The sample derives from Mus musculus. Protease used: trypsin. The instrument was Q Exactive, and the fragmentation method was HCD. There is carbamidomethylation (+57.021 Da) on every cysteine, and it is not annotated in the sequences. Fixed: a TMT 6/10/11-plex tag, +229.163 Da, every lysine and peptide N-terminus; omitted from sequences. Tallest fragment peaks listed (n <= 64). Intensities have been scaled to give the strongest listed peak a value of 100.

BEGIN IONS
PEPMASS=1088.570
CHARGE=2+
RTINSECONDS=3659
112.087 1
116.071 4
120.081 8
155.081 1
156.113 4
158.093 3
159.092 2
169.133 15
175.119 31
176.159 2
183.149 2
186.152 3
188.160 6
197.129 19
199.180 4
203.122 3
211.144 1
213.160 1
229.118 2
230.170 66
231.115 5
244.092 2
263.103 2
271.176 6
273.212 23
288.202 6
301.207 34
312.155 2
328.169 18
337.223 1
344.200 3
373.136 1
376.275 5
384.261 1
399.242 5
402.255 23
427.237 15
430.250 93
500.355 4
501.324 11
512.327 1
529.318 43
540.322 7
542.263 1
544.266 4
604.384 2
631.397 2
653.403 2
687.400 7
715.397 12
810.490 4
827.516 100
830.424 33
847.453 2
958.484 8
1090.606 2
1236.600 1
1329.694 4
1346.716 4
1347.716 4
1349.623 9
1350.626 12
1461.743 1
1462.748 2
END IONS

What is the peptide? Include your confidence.
AEVWDQEFDPVMVILR (prob. 0.99)

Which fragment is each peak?
175.12 [y1]; 288.20 [y2]; 500.36 [y4]; 631.40 [y5]; 827.52 [y7]; 1346.72 [y11]; 1461.74 [y12]; 301.21 [b1]; 430.25 [b2]; 529.32 [b3]; 715.40 [b4]; 830.42 [b5]; 958.48 [b6]; 1349.62 [b9]; 158.09 [y1-NH3]; 271.18 [y2-NH3]; 384.26 [y3-NH3]; 810.49 [y7-NH3]; 1329.69 [y11-NH3]; 273.21 [a1]; 402.26 [a2]; 501.32 [a3]; 687.40 [a4]; 169.13 [internal PV-CO]; 197.13 [internal PV]; 203.12 [internal VM-CO]; 213.16 [internal VI]; 229.12 [internal EV]; 231.12 [internal VM]; 244.09 [internal DQ]; 263.10 [internal FD]; 312.16 [internal DPV]; 328.17 [internal PVM]; 344.20 [internal MVI]; 373.14 [internal DQE]; 427.24 [internal PVMV]; 540.32 [internal PVMVI]; 653.40 [internal PVMVIL]; 112.09 [imm. R-NH3]; 120.08 [imm. F]; 159.09 [imm. W]; 230.17 [tag ion]; 1347.72 [y11 isotope]; 1350.63 [b9 isotope]; 1462.75 [y12 isotope]